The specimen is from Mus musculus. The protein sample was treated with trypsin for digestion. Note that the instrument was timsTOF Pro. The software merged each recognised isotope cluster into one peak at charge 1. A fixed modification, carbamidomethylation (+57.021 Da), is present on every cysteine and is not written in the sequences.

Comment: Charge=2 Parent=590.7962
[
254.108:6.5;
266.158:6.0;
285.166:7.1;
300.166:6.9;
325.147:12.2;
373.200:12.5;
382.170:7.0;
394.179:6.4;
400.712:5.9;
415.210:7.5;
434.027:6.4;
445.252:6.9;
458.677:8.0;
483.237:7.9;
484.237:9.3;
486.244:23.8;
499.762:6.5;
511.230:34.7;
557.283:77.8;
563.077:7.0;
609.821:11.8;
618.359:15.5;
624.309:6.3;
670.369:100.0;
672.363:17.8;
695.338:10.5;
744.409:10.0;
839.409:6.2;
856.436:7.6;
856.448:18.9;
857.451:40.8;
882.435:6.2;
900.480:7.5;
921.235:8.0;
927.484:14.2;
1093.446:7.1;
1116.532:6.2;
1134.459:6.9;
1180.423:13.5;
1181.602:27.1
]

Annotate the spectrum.
y3 +MHK	415.210
y4 +A	486.244
y5 +A	557.283
y6 +L	670.369
y7 +W	856.448
y8 +A	927.484
y9 2+ +A	499.762
b3 +(pyro)-QAA	254.108
b4 +A	325.147
b5 +W	511.230
b6 +L	624.309
b7 +A	695.338
y2-H2O	266.158
y7-NH3	839.409

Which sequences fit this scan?
(pyro)-QAAAWLAAMHK (99%)